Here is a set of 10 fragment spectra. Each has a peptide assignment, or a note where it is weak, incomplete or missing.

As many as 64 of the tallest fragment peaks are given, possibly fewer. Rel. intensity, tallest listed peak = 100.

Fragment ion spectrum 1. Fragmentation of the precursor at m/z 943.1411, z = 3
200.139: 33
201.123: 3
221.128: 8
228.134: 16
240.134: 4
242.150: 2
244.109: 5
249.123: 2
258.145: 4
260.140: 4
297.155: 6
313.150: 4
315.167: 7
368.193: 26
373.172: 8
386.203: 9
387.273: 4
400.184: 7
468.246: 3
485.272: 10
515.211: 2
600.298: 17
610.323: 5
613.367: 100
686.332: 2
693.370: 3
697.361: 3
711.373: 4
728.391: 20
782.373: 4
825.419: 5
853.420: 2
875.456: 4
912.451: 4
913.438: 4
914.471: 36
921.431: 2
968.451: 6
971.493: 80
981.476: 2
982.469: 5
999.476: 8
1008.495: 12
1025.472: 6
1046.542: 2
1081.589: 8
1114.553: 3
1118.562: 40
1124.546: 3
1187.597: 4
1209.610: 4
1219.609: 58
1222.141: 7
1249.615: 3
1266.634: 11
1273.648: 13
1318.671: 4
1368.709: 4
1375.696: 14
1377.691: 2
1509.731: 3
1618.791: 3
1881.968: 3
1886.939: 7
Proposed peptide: [+57.0215]-GISAVDPSQSPLGWGVTFGWDPELVR
How sure: 0.70
Peak identities:
200.139: 33 a2
201.123: 3 internal IS
221.128: 8 internal TF-CO
228.134: 16 b2
240.134: 4 internal SAV-H2O
242.150: 2 unknown
244.109: 5 internal GW
249.123: 2 internal TF
258.145: 4 internal SAV
260.140: 4 unknown
297.155: 6 b3-H2O
313.150: 4 internal PSQ
315.167: 7 b3
368.193: 26 b4-H2O
373.172: 8 internal SAVD
386.203: 9 b4
387.273: 4 y3
400.184: 7 internal PSQS
468.246: 3 unknown
485.272: 10 b5
515.211: 2 unknown
600.298: 17 b6
610.323: 5 internal PSQSPL
613.367: 100 y5
686.332: 2 unknown
693.370: 3 unknown
697.361: 3 unknown
711.373: 4 y6-NH3
728.391: 20 y6
782.373: 4 unknown
825.419: 5 unknown
853.420: 2 unknown
875.456: 4 unknown
912.451: 4 unknown
913.438: 4 unknown
914.471: 36 y7
921.431: 2 unknown
968.451: 6 unknown
971.493: 80 y8
981.476: 2 unknown
982.469: 5 unknown
999.476: 8 b10
1008.495: 12 unknown
1025.472: 6 unknown
1046.542: 2 unknown
1081.589: 8 unknown
1114.553: 3 y20++
1118.562: 40 y9
1124.546: 3 unknown
1187.597: 4 unknown
1209.610: 4 b12
1219.609: 58 y10
1222.141: 7 unknown
1249.615: 3 b13-NH3
1266.634: 11 b13
1273.648: 13 unknown
1318.671: 4 y11
1368.709: 4 unknown
1375.696: 14 y12
1377.691: 2 unknown
1509.731: 3 b15
1618.791: 3 y14
1881.968: 3 unknown
1886.939: 7 unknown

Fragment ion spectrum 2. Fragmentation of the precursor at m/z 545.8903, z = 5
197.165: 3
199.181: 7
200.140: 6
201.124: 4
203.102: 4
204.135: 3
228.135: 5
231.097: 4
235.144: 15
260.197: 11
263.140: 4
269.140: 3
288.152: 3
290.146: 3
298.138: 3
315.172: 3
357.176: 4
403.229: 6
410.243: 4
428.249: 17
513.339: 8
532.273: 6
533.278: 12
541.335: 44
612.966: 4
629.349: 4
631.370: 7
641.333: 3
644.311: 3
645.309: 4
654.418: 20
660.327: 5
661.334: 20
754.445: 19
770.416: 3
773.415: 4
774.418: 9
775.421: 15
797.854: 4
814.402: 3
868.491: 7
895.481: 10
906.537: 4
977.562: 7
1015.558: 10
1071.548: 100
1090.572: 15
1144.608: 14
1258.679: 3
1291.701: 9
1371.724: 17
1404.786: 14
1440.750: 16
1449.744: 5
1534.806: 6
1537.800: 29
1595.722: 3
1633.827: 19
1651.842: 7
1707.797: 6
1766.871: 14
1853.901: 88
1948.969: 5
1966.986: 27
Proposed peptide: KADLLIISDNPH[+57.0215]QMDAFKLEEIK
How sure: 0.55
Competing matches: KADLLIISDNPHQM[+57.0215]DAFKLEEIK, probability 0.15
The fragments leave the site open.
Peak identities under the best match:
197.165: 3 unknown
199.181: 7 unknown
200.140: 6 b2
201.124: 4 unknown
203.102: 4 unknown
204.135: 3 unknown
228.135: 5 unknown
231.097: 4 unknown
235.144: 15 unknown
260.197: 11 y2
263.140: 4 unknown
269.140: 3 unknown
288.152: 3 unknown
290.146: 3 unknown
298.138: 3 b3-NH3
315.172: 3 b3
357.176: 4 unknown
403.229: 6 unknown
410.243: 4 b4-H2O
428.249: 17 b4
513.339: 8 a5
532.273: 6 unknown
533.278: 12 unknown
541.335: 44 b5
612.966: 4 unknown
629.349: 4 unknown
631.370: 7 y5
641.333: 3 unknown
644.311: 3 unknown
645.309: 4 unknown
654.418: 20 b6
660.327: 5 unknown
661.334: 20 unknown
754.445: 19 unknown
770.416: 3 unknown
773.415: 4 unknown
774.418: 9 unknown
775.421: 15 unknown
797.854: 4 unknown
814.402: 3 unknown
868.491: 7 unknown
895.481: 10 unknown
906.537: 4 y7
977.562: 7 y8
1015.558: 10 unknown
1071.548: 100 unknown
1090.572: 15 unknown
1144.608: 14 unknown
1258.679: 3 unknown
1291.701: 9 unknown
1371.724: 17 unknown
1404.786: 14 unknown
1440.750: 16 unknown
1449.744: 5 unknown
1534.806: 6 unknown
1537.800: 29 unknown
1595.722: 3 unknown
1633.827: 19 b14
1651.842: 7 unknown
1707.797: 6 unknown
1766.871: 14 unknown
1853.901: 88 y15-H2O
1948.969: 5 b17-H2O
1966.986: 27 b17

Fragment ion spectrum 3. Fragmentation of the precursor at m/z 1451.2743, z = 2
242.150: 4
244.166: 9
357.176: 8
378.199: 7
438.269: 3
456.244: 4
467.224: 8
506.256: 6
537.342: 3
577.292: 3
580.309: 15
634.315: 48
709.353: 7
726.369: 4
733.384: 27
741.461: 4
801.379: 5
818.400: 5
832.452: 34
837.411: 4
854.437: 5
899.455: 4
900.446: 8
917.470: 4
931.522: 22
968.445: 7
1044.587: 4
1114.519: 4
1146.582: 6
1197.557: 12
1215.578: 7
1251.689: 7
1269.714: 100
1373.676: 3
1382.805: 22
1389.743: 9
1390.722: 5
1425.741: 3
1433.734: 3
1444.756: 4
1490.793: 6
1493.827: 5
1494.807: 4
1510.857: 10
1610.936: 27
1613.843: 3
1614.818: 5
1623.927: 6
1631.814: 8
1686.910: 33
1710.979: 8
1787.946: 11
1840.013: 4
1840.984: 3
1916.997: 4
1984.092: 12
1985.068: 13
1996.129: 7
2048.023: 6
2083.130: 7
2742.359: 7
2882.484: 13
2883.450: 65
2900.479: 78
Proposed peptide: LQDVFNTVGSESIQLPQIVVVGAQSSGK via the M+1 peak
How sure: 0.99
Monoisotopic mass: 2899.5291 Da | Protein match: dynamin GTPase (NEMVEDRAFT_v1g191557, A7SN34) | Residues: 11-38
Peak identities:
242.150: 4 b2
244.166: 9 unknown
357.176: 8 b3
378.199: 7 y4
438.269: 3 internal PQIV
456.244: 4 b4
467.224: 8 unknown
506.256: 6 y5
537.342: 3 internal PQIVV
577.292: 3 y6
580.309: 15 unknown
634.315: 48 y7
709.353: 7 unknown
726.369: 4 unknown
733.384: 27 y8
741.461: 4 unknown
801.379: 5 b7-NH3
818.400: 5 b7
832.452: 34 y9
837.411: 4 unknown
854.437: 5 unknown
899.455: 4 b8-H2O
900.446: 8 b8-NH3
917.470: 4 b8
931.522: 22 y10
968.445: 7 unknown
1044.587: 4 unknown
1114.519: 4 unknown
1146.582: 6 unknown
1197.557: 12 unknown
1215.578: 7 unknown
1251.689: 7 y13-H2O
1269.714: 100 y13
1373.676: 3 b13-NH3
1382.805: 22 y14
1389.743: 9 unknown
1390.722: 5 unknown
1425.741: 3 unknown
1433.734: 3 unknown
1444.756: 4 unknown
1490.793: 6 unknown
1493.827: 5 y15-NH3
1494.807: 4 unknown
1510.857: 10 y15
1610.936: 27 unknown
1613.843: 3 unknown
1614.818: 5 b15-NH3
1623.927: 6 y16
1631.814: 8 b15
1686.910: 33 unknown
1710.979: 8 y17
1787.946: 11 unknown
1840.013: 4 y18
1840.984: 3 unknown
1916.997: 4 unknown
1984.092: 12 y20
1985.068: 13 unknown
1996.129: 7 unknown
2048.023: 6 unknown
2083.130: 7 y21
2742.359: 7 unknown
2882.484: 13 unknown
2883.450: 65 unknown
2900.479: 78 unknown

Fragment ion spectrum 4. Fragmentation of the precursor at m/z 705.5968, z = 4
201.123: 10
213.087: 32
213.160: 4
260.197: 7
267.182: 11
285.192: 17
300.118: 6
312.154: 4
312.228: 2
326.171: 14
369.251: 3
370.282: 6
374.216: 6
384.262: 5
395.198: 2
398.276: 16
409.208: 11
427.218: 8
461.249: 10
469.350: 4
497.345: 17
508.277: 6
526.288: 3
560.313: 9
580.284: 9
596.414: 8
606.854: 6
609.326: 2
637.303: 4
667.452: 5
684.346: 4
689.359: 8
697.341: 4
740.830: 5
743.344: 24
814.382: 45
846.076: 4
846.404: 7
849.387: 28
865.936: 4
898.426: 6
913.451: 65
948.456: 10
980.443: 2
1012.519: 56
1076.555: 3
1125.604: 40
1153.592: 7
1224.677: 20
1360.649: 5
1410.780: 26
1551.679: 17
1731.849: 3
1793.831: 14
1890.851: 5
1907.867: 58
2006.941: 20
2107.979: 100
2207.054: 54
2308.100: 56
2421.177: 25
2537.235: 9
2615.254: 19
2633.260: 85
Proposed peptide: VSPDLTVTVNGK[+57.0215]AC[+57.0215]EDKVC[+57.0215]EVSGAAR
How sure: 0.70
Peak identities:
201.123: 10 internal TV
213.087: 32 internal PD
213.160: 4 unknown
260.197: 7 unknown
267.182: 11 unknown
285.192: 17 unknown
300.118: 6 internal SPD
312.154: 4 unknown
312.228: 2 unknown
326.171: 14 internal PDL
369.251: 3 unknown
370.282: 6 unknown
374.216: 6 y4
384.262: 5 unknown
395.198: 2 unknown
398.276: 16 unknown
409.208: 11 unknown
427.218: 8 internal PDLT
461.249: 10 y5
469.350: 4 unknown
497.345: 17 unknown
508.277: 6 unknown
526.288: 3 internal PDLTV
560.313: 9 y6
580.284: 9 unknown
596.414: 8 unknown
606.854: 6 unknown
609.326: 2 unknown
637.303: 4 unknown
667.452: 5 unknown
684.346: 4 unknown
689.359: 8 y7
697.341: 4 unknown
740.830: 5 y13++
743.344: 24 unknown
814.382: 45 unknown
846.076: 4 y23+++
846.404: 7 y23+++ iso1
849.387: 28 y8
865.936: 4 unknown
898.426: 6 unknown
913.451: 65 unknown
948.456: 10 y9
980.443: 2 unknown
1012.519: 56 unknown
1076.555: 3 y10
1125.604: 40 unknown
1153.592: 7 unknown
1224.677: 20 unknown
1360.649: 5 y25++
1410.780: 26 unknown
1551.679: 17 y14
1731.849: 3 unknown
1793.831: 14 y16
1890.851: 5 y17-NH3
1907.867: 58 y17
2006.941: 20 y18
2107.979: 100 y19
2207.054: 54 y20
2308.100: 56 y21
2421.177: 25 y22
2537.235: 9 unknown
2615.254: 19 y24-H2O
2633.260: 85 y24

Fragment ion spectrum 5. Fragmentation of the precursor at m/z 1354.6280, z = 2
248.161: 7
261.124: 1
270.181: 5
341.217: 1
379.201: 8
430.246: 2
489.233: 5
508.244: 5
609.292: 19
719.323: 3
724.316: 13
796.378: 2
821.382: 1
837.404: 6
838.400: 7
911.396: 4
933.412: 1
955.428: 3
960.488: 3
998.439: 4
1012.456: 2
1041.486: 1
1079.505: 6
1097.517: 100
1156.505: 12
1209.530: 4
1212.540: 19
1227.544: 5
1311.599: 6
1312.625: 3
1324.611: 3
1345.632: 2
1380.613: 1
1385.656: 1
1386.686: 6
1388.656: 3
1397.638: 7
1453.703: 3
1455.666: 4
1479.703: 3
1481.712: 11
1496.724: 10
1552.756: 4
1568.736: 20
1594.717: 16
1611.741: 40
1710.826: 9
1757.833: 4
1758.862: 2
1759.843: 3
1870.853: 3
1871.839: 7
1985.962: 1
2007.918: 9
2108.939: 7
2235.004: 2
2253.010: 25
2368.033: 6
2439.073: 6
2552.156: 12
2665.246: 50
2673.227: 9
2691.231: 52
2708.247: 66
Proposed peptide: [+43.0058]-LIADGSTHC[+57.0215]GTAGLVDPYLDTEMTK
How sure: 0.75
Peak identities:
248.161: 7 y2
261.124: 1 internal PY
270.181: 5 b2
341.217: 1 b3
379.201: 8 y3
430.246: 2 unknown
489.233: 5 internal DPYL
508.244: 5 y4
609.292: 19 y5
719.323: 3 internal PYLDTE
724.316: 13 y6
796.378: 2 unknown
821.382: 1 unknown
837.404: 6 y7
838.400: 7 b8
911.396: 4 unknown
933.412: 1 unknown
955.428: 3 unknown
960.488: 3 unknown
998.439: 4 b9
1012.456: 2 unknown
1041.486: 1 b20-H2O++
1079.505: 6 y9-H2O
1097.517: 100 y9
1156.505: 12 b11
1209.530: 4 b12-H2O
1212.540: 19 y10
1227.544: 5 b12
1311.599: 6 y11
1312.625: 3 unknown
1324.611: 3 unknown
1345.632: 2 p-H2O++
1380.613: 1 unknown
1385.656: 1 unknown
1386.686: 6 unknown
1388.656: 3 unknown
1397.638: 7 b14
1453.703: 3 unknown
1455.666: 4 unknown
1479.703: 3 unknown
1481.712: 11 y13
1496.724: 10 b15
1552.756: 4 y14
1568.736: 20 unknown
1594.717: 16 unknown
1611.741: 40 b16
1710.826: 9 y16
1757.833: 4 unknown
1758.862: 2 unknown
1759.843: 3 unknown
1870.853: 3 y17
1871.839: 7 b18
1985.962: 1 unknown
2007.918: 9 y18
2108.939: 7 y19
2235.004: 2 y21-H2O
2253.010: 25 y21
2368.033: 6 y22
2439.073: 6 y23
2552.156: 12 y24
2665.246: 50 unknown
2673.227: 9 unknown
2691.231: 52 unknown
2708.247: 66 p

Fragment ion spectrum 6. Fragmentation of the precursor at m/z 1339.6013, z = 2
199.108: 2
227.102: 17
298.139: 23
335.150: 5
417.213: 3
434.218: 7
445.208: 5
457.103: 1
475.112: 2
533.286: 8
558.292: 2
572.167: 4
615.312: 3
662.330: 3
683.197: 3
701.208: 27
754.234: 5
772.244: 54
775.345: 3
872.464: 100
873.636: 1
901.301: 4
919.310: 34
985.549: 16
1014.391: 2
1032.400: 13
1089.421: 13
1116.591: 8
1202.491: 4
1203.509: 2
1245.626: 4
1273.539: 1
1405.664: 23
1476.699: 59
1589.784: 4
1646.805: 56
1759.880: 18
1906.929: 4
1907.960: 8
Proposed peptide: C[+39.9949]ESDPEAFIGIAC[+57.0215]EMIPLEVVC[+57.0215]R
How sure: 0.70
Peak identities:
199.108: 2 internal PE-CO
227.102: 17 internal PE
298.139: 23 internal PEA
335.150: 5 y2
417.213: 3 unknown
434.218: 7 y3
445.208: 5 internal PEAF
457.103: 1 b4-H2O
475.112: 2 b4
533.286: 8 y4
558.292: 2 internal PEAFI
572.167: 4 b5
615.312: 3 internal PEAFIG
662.330: 3 y5
683.197: 3 b6-H2O
701.208: 27 b6
754.234: 5 b7-H2O
772.244: 54 b7
775.345: 3 unknown
872.464: 100 y7
873.636: 1 unknown
901.301: 4 b8-H2O
919.310: 34 b8
985.549: 16 y8
1014.391: 2 b9-H2O
1032.400: 13 b9
1089.421: 13 b10
1116.591: 8 y9
1202.491: 4 unknown
1203.509: 2 unknown
1245.626: 4 y10
1273.539: 1 b12
1405.664: 23 y11
1476.699: 59 y12
1589.784: 4 y13
1646.805: 56 y14
1759.880: 18 y15
1906.929: 4 unknown
1907.960: 8 unknown

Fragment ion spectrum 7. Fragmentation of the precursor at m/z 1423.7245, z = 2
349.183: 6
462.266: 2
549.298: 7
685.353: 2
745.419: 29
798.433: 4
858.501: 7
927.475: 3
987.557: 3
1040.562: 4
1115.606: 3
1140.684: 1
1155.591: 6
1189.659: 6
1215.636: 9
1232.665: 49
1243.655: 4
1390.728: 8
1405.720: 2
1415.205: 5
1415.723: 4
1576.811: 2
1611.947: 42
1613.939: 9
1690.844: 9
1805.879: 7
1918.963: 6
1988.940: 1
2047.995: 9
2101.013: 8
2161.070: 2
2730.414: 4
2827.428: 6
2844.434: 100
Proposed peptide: DKAEQLLELDNWFQQELPVSISSR via the M+1 peak
How sure: 0.99
Monoisotopic mass: 2844.4294 Da | Protein match: Uncharacterized protein (NEMVEDRAFT_v1g124011, A7SMR4) | Residues: 30-53
Peak identities:
349.183: 6 y3
462.266: 2 y4
549.298: 7 y5
685.353: 2 b6
745.419: 29 y7
798.433: 4 b7
858.501: 7 y8
927.475: 3 b8
987.557: 3 y9
1040.562: 4 b9
1115.606: 3 y10
1140.684: 1 unknown
1155.591: 6 b10
1189.659: 6 unknown
1215.636: 9 unknown
1232.665: 49 unknown
1243.655: 4 y11
1390.728: 8 y12
1405.720: 2 unknown
1415.205: 5 unknown
1415.723: 4 unknown
1576.811: 2 y13
1611.947: 42 unknown
1613.939: 9 unknown
1690.844: 9 y14
1805.879: 7 y15
1918.963: 6 y16
1988.940: 1 unknown
2047.995: 9 y17
2101.013: 8 b17
2161.070: 2 y18
2730.414: 4 y23
2827.428: 6 unknown
2844.434: 100 unknown

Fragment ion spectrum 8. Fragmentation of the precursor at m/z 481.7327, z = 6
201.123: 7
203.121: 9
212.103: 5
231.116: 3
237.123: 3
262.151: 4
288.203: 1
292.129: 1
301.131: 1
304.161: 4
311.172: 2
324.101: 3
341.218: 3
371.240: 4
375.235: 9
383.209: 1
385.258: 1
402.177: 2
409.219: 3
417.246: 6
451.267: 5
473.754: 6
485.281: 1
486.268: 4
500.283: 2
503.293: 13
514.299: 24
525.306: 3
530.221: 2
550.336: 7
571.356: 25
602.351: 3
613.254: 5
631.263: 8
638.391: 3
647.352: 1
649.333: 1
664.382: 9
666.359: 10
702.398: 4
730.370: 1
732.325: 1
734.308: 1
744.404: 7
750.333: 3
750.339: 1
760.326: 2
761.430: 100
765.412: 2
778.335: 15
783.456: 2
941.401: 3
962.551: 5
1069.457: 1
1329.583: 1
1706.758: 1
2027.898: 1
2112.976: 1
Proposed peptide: TYHTEFNPPKEHMKDDITGEPLER via the M+1 peak
How sure: 0.60
Peak identities:
201.123: 7 unknown
203.121: 9 unknown
212.103: 5 unknown
231.116: 3 unknown
237.123: 3 a2
262.151: 4 unknown
288.203: 1 unknown
292.129: 1 unknown
301.131: 1 unknown
304.161: 4 y2
311.172: 2 unknown
324.101: 3 unknown
341.218: 3 unknown
371.240: 4 unknown
375.235: 9 unknown
383.209: 1 unknown
385.258: 1 unknown
402.177: 2 b3
409.219: 3 unknown
417.246: 6 y3
451.267: 5 unknown
473.754: 6 unknown
485.281: 1 unknown
486.268: 4 unknown
500.283: 2 unknown
503.293: 13 unknown
514.299: 24 y4
525.306: 3 unknown
530.221: 2 unknown
550.336: 7 unknown
571.356: 25 unknown
602.351: 3 unknown
613.254: 5 unknown
631.263: 8 unknown
638.391: 3 unknown
647.352: 1 unknown
649.333: 1 unknown
664.382: 9 unknown
666.359: 10 unknown
702.398: 4 unknown
730.370: 1 unknown
732.325: 1 b12-H2O++
734.308: 1 unknown
744.404: 7 unknown
750.333: 3 unknown
750.339: 1 unknown
760.326: 2 unknown
761.430: 100 unknown
765.412: 2 unknown
778.335: 15 unknown
783.456: 2 unknown
941.401: 3 unknown
962.551: 5 unknown
1069.457: 1 b9-H2O
1329.583: 1 unknown
1706.758: 1 unknown
2027.898: 1 unknown
2112.976: 1 unknown

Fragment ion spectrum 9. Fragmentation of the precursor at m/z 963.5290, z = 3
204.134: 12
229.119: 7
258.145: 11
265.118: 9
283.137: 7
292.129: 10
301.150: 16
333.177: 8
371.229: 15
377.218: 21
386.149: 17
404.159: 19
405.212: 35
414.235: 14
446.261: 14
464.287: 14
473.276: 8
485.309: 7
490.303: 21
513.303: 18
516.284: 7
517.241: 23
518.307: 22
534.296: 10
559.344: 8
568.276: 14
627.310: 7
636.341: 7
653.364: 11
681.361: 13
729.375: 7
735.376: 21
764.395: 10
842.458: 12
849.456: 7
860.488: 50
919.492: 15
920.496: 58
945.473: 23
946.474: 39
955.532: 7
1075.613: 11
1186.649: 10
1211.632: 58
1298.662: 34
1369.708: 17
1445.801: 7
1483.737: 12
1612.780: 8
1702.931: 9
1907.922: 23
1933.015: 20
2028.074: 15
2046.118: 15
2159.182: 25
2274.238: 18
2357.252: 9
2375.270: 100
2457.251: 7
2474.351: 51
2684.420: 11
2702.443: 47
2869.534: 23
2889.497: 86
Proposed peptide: GKDLVTDLLTEKELEQSKPALDFLGK via the M+1 peak
How sure: 0.99
Monoisotopic mass: 2886.5590 Da | Protein match: K Homology domain-containing protein (NEMVEDRAFT_v1g244532, A7SDL7) | Residues: 309-334
Peak identities:
204.134: 12 y2
229.119: 7 unknown
258.145: 11 unknown
265.118: 9 unknown
283.137: 7 b3-H2O
292.129: 10 unknown
301.150: 16 b3
333.177: 8 unknown
371.229: 15 internal KEL
377.218: 21 unknown
386.149: 17 unknown
404.159: 19 unknown
405.212: 35 unknown
414.235: 14 b4
446.261: 14 unknown
464.287: 14 y4
473.276: 8 unknown
485.309: 7 a5
490.303: 21 unknown
513.303: 18 b5
516.284: 7 unknown
517.241: 23 unknown
518.307: 22 unknown
534.296: 10 unknown
559.344: 8 unknown
568.276: 14 unknown
627.310: 7 unknown
636.341: 7 unknown
653.364: 11 unknown
681.361: 13 unknown
729.375: 7 b7
735.376: 21 unknown
764.395: 10 unknown
842.458: 12 b8
849.456: 7 unknown
860.488: 50 y8
919.492: 15 unknown
920.496: 58 unknown
945.473: 23 unknown
946.474: 39 unknown
955.532: 7 b9
1075.613: 11 y10
1186.649: 10 y11-NH3
1211.632: 58 unknown
1298.662: 34 unknown
1369.708: 17 unknown
1445.801: 7 y13
1483.737: 12 unknown
1612.780: 8 unknown
1702.931: 9 y15
1907.922: 23 unknown
1933.015: 20 y17
2028.074: 15 b18
2046.118: 15 y18
2159.182: 25 y19
2274.238: 18 y20
2357.252: 9 y21-H2O
2375.270: 100 y21
2457.251: 7 unknown
2474.351: 51 y22
2684.420: 11 b24
2702.443: 47 y24
2869.534: 23 unknown
2889.497: 86 unknown

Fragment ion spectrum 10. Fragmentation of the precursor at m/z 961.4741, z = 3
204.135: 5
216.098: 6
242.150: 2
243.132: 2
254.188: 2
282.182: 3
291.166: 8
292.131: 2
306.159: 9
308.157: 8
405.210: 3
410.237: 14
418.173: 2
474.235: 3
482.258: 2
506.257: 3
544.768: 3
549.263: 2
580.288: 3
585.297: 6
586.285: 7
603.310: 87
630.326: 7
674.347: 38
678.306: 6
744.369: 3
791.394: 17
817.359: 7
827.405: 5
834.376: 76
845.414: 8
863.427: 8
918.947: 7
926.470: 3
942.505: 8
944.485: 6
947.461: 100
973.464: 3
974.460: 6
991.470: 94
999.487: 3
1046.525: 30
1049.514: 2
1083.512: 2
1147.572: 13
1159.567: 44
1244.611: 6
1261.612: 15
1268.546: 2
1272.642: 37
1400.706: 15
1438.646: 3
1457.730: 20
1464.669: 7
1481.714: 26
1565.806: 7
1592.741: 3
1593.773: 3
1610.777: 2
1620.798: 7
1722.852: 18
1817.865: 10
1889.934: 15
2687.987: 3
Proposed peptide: KYQEELAEPAIQGYNTVIC[+57.0215]APTNSGK via the M+1 peak
How sure: 0.99
Monoisotopic mass: 2880.3964 Da | Protein match: RNA helicase (NEMVEDRAFT_v1g95706, A7RWA7) | Residues: 5-30
Peak identities:
204.135: 5 y2
216.098: 6 internal NT
242.150: 2 internal IQ
243.132: 2 internal EL
254.188: 2 unknown
282.182: 3 internal PAI
291.166: 8 y3
292.131: 2 internal YQ
306.159: 9 unknown
308.157: 8 unknown
405.210: 3 y4
410.237: 14 internal PAIQ
418.173: 2 unknown
474.235: 3 y9++
482.258: 2 unknown
506.257: 3 y5
544.768: 3 b9++
549.263: 2 b4
580.288: 3 b10++
585.297: 6 y6-H2O
586.285: 7 y6-NH3
603.310: 87 y6
630.326: 7 internal PAIQGY
674.347: 38 y7
678.306: 6 b5
744.369: 3 unknown
791.394: 17 b6
817.359: 7 y8-NH3
827.405: 5 unknown
834.376: 76 y8
845.414: 8 b7-NH3
863.427: 8 unknown
918.947: 7 unknown
926.470: 3 unknown
942.505: 8 unknown
944.485: 6 unknown
947.461: 100 y9
973.464: 3 b8-H2O
974.460: 6 b8-NH3
991.470: 94 b8
999.487: 3 unknown
1046.525: 30 y10
1049.514: 2 unknown
1083.512: 2 unknown
1147.572: 13 y11
1159.567: 44 b10
1244.611: 6 y12-NH3
1261.612: 15 y12
1268.546: 2 unknown
1272.642: 37 b11
1400.706: 15 b12
1438.646: 3 unknown
1457.730: 20 b13
1464.669: 7 y14-NH3
1481.714: 26 y14
1565.806: 7 unknown
1592.741: 3 y15-NH3
1593.773: 3 unknown
1610.777: 2 unknown
1620.798: 7 b14
1722.852: 18 y16
1817.865: 10 b16-H2O
1889.934: 15 unknown
2687.987: 3 unknown

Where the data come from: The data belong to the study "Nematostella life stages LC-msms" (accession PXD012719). In terms of species, the sample is from Nematostella vectensis. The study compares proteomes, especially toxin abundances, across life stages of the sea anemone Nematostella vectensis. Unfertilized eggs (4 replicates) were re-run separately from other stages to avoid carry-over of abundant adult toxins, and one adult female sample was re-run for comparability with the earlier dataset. Digestion of the proteins employed trypsin. The mass spectrometer was Q Exactive. Multiply charged fragments may be listed at their singly charged m/z, since the data were charge-deconvoluted.